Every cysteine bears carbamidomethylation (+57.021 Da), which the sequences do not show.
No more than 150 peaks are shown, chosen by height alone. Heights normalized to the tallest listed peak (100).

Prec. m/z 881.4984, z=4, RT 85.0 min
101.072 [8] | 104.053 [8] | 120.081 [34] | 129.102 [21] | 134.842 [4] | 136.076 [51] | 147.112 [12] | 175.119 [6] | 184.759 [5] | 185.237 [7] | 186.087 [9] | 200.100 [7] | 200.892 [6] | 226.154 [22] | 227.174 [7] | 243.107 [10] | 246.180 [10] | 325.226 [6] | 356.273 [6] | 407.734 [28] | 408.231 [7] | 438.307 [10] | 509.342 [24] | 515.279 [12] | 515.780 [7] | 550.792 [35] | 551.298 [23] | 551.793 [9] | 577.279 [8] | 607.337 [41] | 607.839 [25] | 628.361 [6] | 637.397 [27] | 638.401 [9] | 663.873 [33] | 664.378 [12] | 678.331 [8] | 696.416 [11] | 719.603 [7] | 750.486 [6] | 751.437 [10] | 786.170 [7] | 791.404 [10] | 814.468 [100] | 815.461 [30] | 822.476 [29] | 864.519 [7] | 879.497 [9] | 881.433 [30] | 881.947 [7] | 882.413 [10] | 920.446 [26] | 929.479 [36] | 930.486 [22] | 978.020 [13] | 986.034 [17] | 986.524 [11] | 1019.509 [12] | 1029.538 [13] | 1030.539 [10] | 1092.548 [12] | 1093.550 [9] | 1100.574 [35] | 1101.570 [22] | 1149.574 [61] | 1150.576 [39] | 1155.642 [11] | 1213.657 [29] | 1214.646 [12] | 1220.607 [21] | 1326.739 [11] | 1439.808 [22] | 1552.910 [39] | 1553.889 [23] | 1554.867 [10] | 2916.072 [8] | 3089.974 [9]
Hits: {"ARLGVQAFADALLIIPKVLAQNAGYDPQETLVK": 0.90}
Calculated mass: 3521.9610 Da; Explained intensity: 74%; Cleavages seen: 14 of 32; From protein: T-complex protein 1 subunit zeta-2 (CCT6B, Q92526); Position in protein: 433-465; Protein's organism: Homo sapiens; Measured neutral mass: 3521.964 Da; Order not fixed by the main ion series: A1-A7, F8-D10, P16-N22, P27-L31
Ion assignments:
Q immonium	101.072
F immonium	120.081
y(1)-H2O	129.102
Y immonium	136.076
y(1)	147.112
NA internal	186.087
QA internal	200.100
PK internal	226.154
LL internal	227.174
QN internal	243.107
y(2)	246.180
y(7)²⁺	407.734
IPKV internal	438.307
PKVLA internal	509.342
b(10)²⁺	515.279
b(10)²⁺+i	515.780
b(11)²⁺	550.792
b(11)²⁺+i	551.298
b(12)²⁺	607.337
b(12)²⁺+i	607.839
PKVLAQ internal	637.397
PKVLAQ internal+i	638.401
b(13)²⁺	663.873
b(13)²⁺+i	664.378
b(7)	696.416
y(7)	814.468
y(8)	929.479
y(8)+i	930.486
y(18)²⁺	986.034
b(10)	1029.538
b(10)+i	1030.539
y(9)	1092.548
y(9)+i	1093.550
b(11)	1100.574
b(11)+i	1101.570
y(10)	1149.574
y(10)+i	1150.576
y(21)²⁺	1155.642
b(12)	1213.657
y(11)	1220.607
b(13)	1326.739
b(14)	1439.808
b(15)	1552.910
y(29)-NH3²⁺	1554.867

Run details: organism=Homo sapiens. Conditions of this sample: material: ejaculated spermatozoa. The digest was prepared with trypsin. Fragmentation technique: HCD.